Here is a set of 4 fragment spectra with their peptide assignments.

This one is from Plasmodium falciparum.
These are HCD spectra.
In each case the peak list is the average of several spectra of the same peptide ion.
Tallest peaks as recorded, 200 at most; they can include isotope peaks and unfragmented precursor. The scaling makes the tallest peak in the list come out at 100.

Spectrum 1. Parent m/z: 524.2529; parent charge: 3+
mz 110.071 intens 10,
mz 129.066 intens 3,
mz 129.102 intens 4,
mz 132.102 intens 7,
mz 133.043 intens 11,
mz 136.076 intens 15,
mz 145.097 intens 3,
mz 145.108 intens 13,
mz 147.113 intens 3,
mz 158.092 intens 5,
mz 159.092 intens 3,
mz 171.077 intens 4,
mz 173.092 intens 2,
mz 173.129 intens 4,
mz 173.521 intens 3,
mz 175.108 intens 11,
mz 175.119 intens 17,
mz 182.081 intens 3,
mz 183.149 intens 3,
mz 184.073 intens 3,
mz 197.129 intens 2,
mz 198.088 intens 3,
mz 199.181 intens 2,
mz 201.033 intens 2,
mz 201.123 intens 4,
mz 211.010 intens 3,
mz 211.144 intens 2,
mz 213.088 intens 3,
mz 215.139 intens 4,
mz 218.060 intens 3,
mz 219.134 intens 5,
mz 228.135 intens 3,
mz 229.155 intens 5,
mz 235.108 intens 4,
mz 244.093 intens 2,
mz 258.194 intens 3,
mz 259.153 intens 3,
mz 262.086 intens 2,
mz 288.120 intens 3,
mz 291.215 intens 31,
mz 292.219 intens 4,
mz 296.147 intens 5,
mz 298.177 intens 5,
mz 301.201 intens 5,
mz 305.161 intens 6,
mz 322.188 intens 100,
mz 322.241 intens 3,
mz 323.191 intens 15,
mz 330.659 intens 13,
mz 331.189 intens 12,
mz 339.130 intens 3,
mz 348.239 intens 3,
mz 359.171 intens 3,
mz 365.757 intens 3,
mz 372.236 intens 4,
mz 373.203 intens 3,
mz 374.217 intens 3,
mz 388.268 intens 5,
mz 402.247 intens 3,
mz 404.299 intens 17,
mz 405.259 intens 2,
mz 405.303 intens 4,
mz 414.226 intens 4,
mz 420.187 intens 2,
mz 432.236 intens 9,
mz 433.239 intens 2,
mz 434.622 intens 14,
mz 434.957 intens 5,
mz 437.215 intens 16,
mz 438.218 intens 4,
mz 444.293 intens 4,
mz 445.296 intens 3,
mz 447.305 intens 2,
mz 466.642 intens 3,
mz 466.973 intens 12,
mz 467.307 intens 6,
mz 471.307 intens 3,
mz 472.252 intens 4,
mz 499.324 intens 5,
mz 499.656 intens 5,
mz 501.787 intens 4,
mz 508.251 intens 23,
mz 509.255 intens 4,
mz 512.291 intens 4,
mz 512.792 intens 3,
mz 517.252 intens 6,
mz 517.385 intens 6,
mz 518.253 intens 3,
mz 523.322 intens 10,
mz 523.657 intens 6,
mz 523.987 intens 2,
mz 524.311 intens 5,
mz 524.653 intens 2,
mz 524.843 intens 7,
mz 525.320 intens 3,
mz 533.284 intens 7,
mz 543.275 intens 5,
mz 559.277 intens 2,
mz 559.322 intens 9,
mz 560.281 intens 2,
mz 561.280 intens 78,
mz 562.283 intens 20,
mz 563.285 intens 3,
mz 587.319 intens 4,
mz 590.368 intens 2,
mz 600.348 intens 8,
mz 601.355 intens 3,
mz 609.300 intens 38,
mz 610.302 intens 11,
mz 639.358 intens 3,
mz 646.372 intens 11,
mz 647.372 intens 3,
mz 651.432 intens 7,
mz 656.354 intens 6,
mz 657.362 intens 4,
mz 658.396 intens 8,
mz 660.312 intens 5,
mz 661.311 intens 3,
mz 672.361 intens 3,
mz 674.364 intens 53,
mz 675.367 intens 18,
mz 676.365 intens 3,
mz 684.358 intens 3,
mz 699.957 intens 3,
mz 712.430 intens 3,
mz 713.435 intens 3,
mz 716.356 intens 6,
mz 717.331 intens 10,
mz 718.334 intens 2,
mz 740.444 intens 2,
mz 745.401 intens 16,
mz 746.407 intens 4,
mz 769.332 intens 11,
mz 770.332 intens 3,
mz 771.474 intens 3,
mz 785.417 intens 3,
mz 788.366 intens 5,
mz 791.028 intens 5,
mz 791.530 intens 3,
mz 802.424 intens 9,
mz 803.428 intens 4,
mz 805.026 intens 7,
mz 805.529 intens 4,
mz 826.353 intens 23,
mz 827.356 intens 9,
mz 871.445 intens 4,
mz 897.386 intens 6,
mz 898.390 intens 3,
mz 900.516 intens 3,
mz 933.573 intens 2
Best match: [iTRAQ4plex]-WTELAGC[Carbamidomethyl]TADFR
Est. probability: 0.99
Other candidates: none found
Mods: an iTRAQ 4-plex tag on the N-terminus and carbamidomethylation on C7
Molecular formula: C66[13C]3H103N18[15N]O21S
Bond coverage: 11 of 11
Peak identities: y1 175.12, y2 322.19, y3 437.22, y4 508.25, y5 609.30, y6 769.33, y7 826.35, y8 897.39, b1 331.19, b2 432.24, b3 561.28, b4 674.36, b5 745.40, b6 802.42, y1-NH3 158.09, y3-NH3 420.19, y5-H2O²⁺ 296.15, b2-H2O 414.23, b4-H2O 656.35, a3 533.28, a4 646.37, int AG 129.07, int TA-CO 145.10, int TA 173.09, int GC[Carbamidomethyl] 218.06, int C[Carbamidomethyl]T 262.09, int TAD 288.12, imm. C(cam) 133.04, imm. W 159.09, intact tag 145.11, y2 M+1 323.19, b2 M+1 433.24, y3 M+1 438.22, y4 M+1 509.26, b3 M+1 562.28, b3 M+2 563.29, y5 M+1 610.30, a4 M+1 647.37, b4-H2O M+1 657.36, b4 M+1 675.37, b4 M+2 676.37, b5 M+1 746.41, y6 M+1 770.33, b6 M+1 803.43, y7 M+1 827.36, y8 M+1 898.39

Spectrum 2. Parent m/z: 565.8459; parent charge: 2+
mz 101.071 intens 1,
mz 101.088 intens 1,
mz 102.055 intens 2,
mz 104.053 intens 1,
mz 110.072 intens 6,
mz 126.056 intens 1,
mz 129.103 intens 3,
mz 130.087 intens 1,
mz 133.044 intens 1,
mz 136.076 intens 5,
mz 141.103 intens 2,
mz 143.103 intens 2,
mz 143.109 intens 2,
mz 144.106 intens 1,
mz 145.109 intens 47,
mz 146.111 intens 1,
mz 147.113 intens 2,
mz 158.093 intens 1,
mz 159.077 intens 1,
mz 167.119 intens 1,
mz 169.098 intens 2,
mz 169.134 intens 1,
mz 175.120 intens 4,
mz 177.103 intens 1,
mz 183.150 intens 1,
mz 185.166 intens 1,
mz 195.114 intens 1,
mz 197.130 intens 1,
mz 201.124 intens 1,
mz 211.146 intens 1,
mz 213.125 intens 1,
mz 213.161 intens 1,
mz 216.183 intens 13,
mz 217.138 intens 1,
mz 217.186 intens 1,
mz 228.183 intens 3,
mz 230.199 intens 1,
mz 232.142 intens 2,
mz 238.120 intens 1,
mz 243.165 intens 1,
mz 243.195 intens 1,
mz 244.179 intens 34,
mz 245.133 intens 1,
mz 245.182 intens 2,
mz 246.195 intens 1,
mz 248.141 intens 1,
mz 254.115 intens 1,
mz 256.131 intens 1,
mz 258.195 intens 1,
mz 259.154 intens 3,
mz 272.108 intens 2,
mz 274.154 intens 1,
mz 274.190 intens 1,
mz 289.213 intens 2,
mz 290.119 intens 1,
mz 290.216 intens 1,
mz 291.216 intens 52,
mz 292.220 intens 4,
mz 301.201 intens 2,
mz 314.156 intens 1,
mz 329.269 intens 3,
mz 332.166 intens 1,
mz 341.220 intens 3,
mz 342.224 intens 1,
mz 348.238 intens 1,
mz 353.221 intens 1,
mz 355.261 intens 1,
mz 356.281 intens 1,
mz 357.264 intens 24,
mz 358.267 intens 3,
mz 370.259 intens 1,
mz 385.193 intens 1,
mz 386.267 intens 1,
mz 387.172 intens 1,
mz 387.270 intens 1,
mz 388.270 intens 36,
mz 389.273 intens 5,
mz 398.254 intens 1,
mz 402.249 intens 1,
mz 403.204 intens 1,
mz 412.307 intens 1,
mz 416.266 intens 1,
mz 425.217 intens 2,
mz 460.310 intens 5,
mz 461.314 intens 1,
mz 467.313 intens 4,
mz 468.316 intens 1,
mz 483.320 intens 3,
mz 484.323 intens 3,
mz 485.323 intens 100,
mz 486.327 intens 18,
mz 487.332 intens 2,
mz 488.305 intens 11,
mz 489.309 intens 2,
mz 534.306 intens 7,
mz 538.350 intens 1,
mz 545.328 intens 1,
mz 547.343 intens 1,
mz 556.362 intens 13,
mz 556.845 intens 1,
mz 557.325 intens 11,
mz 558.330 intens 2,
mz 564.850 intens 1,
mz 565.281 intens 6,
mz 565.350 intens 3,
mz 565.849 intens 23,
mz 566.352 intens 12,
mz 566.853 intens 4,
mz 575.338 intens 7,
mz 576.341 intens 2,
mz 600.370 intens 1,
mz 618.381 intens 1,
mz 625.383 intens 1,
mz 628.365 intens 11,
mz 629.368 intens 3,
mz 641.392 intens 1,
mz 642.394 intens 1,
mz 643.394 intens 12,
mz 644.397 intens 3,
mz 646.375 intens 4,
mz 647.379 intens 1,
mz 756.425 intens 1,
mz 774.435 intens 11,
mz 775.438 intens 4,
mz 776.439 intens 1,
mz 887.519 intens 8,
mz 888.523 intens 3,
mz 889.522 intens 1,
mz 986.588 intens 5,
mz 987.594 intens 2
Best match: [iTRAQ4plex]-VIMSAPPK[iTRAQ4plex]
Est. probability: 0.99
Other candidates: none found
Mods: an iTRAQ 4-plex tag on the N-terminus and an iTRAQ 4-plex tag on K8
Molecular formula: C46[13C]6H91N11[15N]2O12S
Bond coverage: 7 of 7
Peak identities: y1 291.22, y2 388.27, y3 485.32, y4 556.36, y5 643.39, y6 774.44, y7 887.52, b1 244.18, b2 357.26, b3 488.31, b4 575.34, b5 646.38, y1-NH3 274.19, y2-H2O 370.26, y3-H2O 467.31, y4-H2O 538.35, y5-H2O 625.38, y6-H2O 756.43, b5-H2O 628.37, a1 216.18, a2 329.27, a3 460.31, a4 547.34, a5 618.38, precursor-H2O²⁺ 556.85, precursor²⁺ 565.85, int AP-CO 141.10, int SA 159.08, int PP-CO 167.12, int AP 169.10, int PP 195.11, int IM-CO 217.14, int SAP-H2O 238.12, int IM 245.13, int SAP 256.13, int MSA-H2O 272.11, int MSA 290.12, int IMS-H2O 314.16, int IMS 332.17, int MSAP 387.17, int IMSA 403.20, imm. M 104.05, intact tag 145.11, intact tag M+1 146.11, a1 M+1 217.19, b1 M+1 245.18, y1 M+1 292.22, b2 M+1 358.27, y2 M+1 389.27, a3 M+1 461.31, y3-H2O M+1 468.32, y3 M+1 486.33, y3 M+2 487.33, b3 M+1 489.31, precursor²⁺ M+1 566.35, precursor²⁺ M+2 566.85, b4 M+1 576.34, b5-H2O M+1 629.37, y5 M+1 644.40, b5 M+1 647.38, y6 M+1 775.44, y6 M+2 776.44, y7 M+1 888.52, y7 M+2 889.52

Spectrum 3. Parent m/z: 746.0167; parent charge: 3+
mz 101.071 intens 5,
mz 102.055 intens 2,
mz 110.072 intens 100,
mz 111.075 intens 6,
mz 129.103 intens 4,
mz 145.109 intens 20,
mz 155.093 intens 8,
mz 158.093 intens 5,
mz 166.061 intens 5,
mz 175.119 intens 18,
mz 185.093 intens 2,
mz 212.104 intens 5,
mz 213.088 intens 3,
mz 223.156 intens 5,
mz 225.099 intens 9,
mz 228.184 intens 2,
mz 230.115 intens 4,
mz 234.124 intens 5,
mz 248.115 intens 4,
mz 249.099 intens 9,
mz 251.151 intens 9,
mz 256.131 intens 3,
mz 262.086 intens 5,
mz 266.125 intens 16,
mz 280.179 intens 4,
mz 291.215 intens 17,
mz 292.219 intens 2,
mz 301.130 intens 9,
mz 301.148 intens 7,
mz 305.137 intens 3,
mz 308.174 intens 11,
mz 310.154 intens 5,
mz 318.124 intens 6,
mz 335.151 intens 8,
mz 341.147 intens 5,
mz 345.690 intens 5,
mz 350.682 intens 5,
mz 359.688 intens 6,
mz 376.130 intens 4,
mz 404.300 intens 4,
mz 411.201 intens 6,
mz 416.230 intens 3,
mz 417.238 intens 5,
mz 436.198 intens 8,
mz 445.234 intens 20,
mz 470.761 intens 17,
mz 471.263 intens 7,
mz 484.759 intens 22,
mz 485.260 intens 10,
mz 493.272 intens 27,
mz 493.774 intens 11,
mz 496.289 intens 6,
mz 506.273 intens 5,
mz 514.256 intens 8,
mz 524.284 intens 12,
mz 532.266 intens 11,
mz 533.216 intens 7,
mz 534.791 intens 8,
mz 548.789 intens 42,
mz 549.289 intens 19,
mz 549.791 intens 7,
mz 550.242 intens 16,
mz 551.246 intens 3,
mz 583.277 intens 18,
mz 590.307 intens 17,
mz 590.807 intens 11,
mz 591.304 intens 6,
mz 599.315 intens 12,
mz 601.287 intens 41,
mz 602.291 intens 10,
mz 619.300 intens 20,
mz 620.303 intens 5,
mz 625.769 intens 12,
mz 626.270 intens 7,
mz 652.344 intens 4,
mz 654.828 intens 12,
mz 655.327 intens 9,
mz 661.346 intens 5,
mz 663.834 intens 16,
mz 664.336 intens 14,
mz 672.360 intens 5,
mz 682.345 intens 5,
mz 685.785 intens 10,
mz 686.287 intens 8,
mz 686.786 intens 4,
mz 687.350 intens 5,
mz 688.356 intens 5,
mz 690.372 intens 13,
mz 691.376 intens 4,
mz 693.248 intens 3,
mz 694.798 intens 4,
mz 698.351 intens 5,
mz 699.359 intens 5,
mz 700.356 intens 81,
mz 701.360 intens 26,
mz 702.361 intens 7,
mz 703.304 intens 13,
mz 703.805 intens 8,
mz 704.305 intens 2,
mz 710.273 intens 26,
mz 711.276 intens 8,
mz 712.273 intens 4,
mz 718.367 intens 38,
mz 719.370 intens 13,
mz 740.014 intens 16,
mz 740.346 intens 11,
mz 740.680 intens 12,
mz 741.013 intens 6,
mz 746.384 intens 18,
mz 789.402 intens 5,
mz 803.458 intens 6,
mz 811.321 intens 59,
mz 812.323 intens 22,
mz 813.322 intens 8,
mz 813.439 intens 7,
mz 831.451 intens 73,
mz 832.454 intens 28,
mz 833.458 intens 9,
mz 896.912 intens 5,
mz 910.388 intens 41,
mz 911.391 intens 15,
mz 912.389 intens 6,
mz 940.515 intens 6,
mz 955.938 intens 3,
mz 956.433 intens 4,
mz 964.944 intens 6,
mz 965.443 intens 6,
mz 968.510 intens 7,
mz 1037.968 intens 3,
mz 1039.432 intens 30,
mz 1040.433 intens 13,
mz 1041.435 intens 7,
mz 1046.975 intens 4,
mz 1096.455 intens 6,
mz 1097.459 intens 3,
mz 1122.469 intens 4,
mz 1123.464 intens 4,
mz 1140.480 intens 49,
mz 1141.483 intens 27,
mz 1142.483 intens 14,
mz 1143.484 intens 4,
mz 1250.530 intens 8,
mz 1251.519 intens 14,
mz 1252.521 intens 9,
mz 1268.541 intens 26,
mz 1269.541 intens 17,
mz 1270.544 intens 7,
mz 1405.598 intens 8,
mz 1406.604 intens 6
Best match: [iTRAQ4plex]-YHSSVLHQTEVTC[Carbamidomethyl]NTC[Carbamidomethyl]R
Est. probability: 0.99
Other candidates: none found
Mods: an iTRAQ 4-plex tag on the N-terminus, carbamidomethylation on C13 and carbamidomethylation on C16
Molecular formula: C89[13C]3H146N29[15N]O31S2
Bond coverage: 16 of 16
Peak identities: y1 175.12, y2 335.15, y3 436.20, y4 550.24, y5 710.27, y6 811.32, y7 910.39, y8 1039.43, y9 1140.48, y10 1268.54, y11 1405.60, y11²⁺ 703.30, y16²⁺ 964.94, b1 308.17, b2 445.23, b3 532.27, b4 619.30, b4²⁺ 310.15, b5 718.37, b5²⁺ 359.69, b6 831.45, b6²⁺ 416.23, b7 968.51, b7²⁺ 484.76, b8²⁺ 548.79, b9²⁺ 599.32, b10²⁺ 663.83, y1-NH3 158.09, y2-NH3 318.12, y4-NH3 533.22, y5-NH3 693.25, y9-H2O 1122.47, y10-H2O 1250.53, y10-NH3 1251.52, y10-H2O²⁺ 625.77, y16-H2O²⁺ 955.94, y16-NH3²⁺ 956.43, b3-H2O 514.26, b4-H2O 601.29, b4-H2O²⁺ 301.15, b5-H2O 700.36, b5-H2O²⁺ 350.68, b6-H2O 813.44, b9-H2O²⁺ 590.31, b10-H2O²⁺ 654.83, a1 280.18, a2 417.24, a4 591.30, a5 690.37, a6 803.46, a7 940.52, precursor-H2O³⁺ 740.01, int QT-H2O 212.10, int LH-CO 223.16, int HS 225.10, int QT 230.12, int LH 251.15, int TC[Carbamidomethyl] 262.09, int HQ 266.13, int TC[Carbamidomethyl]N 376.13, int HSSV 411.20, imm. Q 101.07, imm. E 102.06, imm. H 110.07, intact tag 145.11, imm. H M+1 111.08, b7²⁺ M+1 485.26, b8²⁺ M+1 549.29, b8²⁺ M+2 549.79, y4 M+1 551.25, b9-H2O²⁺ M+1 590.81, b4-H2O M+1 602.29, b4 M+1 620.30, y10-H2O²⁺ M+1 626.27, b10-H2O²⁺ M+1 655.33, b10²⁺ M+1 664.34, a5 M+1 691.38, b5-H2O M+1 701.36, b5-H2O M+2 702.36, y11²⁺ M+1 703.81, y11²⁺ M+2 704.31, y5 M+1 711.28, y5 M+2 712.27, b5 M+1 719.37, precursor-H2O³⁺ M+1 740.35, precursor-H2O³⁺ M+2 740.68, precursor-H2O³⁺ M+3 741.01, y6 M+1 812.32, y6 M+2 813.32, b6 M+1 832.45, b6 M+2 833.46, y7 M+1 911.39, y7 M+2 912.39, y16²⁺ M+1 965.44, y8 M+1 1040.43, y8 M+2 1041.44, y9-H2O M+1 1123.46, y9 M+1 1141.48, y9 M+2 1142.48, y9 M+3 1143.48, y10-NH3 M+1 1252.52, y10 M+1 1269.54, y10 M+2 1270.54, y11 M+1 1406.60

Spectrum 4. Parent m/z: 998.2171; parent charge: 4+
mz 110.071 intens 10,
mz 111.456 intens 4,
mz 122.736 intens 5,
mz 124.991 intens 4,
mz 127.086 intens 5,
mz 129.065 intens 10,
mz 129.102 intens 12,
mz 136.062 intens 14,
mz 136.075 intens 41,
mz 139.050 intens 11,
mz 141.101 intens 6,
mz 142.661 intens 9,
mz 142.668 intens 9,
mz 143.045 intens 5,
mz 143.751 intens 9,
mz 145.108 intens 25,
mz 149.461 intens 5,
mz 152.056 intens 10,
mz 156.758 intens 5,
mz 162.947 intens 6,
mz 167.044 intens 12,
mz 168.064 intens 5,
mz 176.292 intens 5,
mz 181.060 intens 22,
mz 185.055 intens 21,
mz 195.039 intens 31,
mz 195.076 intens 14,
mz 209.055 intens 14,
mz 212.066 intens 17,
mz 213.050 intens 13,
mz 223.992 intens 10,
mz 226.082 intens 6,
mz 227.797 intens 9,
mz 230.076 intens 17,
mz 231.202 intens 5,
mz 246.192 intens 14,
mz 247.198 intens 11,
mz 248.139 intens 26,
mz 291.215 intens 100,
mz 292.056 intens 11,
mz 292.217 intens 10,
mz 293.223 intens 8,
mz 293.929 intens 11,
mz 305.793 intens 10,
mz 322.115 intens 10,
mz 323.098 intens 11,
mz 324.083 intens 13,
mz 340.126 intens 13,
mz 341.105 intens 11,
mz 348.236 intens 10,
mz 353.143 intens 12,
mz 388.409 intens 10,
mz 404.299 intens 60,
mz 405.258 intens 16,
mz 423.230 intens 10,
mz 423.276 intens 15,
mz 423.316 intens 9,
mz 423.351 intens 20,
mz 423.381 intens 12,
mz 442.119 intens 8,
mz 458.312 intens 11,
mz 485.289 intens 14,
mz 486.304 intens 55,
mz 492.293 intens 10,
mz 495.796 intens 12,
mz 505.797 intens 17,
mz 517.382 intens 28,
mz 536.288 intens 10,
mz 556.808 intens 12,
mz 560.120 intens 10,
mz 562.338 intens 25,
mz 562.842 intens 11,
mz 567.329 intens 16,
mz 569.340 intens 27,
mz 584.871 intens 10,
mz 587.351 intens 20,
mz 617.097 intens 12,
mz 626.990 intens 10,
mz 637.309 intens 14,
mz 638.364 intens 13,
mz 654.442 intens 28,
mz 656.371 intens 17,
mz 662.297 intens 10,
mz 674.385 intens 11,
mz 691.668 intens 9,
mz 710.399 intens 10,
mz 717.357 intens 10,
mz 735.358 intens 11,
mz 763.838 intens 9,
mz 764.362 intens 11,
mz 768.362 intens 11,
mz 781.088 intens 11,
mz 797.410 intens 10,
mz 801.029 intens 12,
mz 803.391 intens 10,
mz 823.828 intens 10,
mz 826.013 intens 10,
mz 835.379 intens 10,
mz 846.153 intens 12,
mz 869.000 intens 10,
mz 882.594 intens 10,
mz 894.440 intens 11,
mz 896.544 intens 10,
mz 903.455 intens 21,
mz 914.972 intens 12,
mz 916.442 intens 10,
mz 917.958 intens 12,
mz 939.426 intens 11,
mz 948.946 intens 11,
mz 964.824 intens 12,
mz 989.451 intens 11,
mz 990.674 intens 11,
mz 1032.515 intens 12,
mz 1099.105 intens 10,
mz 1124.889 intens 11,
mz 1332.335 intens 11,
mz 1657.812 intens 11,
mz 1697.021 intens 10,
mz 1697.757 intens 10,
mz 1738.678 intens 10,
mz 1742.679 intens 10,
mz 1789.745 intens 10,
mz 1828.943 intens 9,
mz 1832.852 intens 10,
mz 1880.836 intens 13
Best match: [iTRAQ4plex]-VIETSNDQNQNNQNDQNDQQS[Phospho]DILNNQHLLK[iTRAQ4plex]
Est. probability: 0.90
Other candidates: none found
Mods: an iTRAQ 4-plex tag on the N-terminus, phosphorylation on S21 and an iTRAQ 4-plex tag on K31
Molecular formula: C153[13C]6H258N51[15N]2O65P
Bond coverage: 11 of 30
Peak identities: y1 291.22, y2 404.30, y3 517.38, y4 654.44, y6 896.54, y7²⁺ 505.80, y8²⁺ 562.34, b3 486.30, b4 587.35, b5 674.39, b7 903.46, b4-H2O 569.34, b5-H2O 656.37, a3 458.31, int QHLL 492.29, imm. H 110.07, intact tag 145.11, y1 M+1 292.22, y8²⁺ M+1 562.84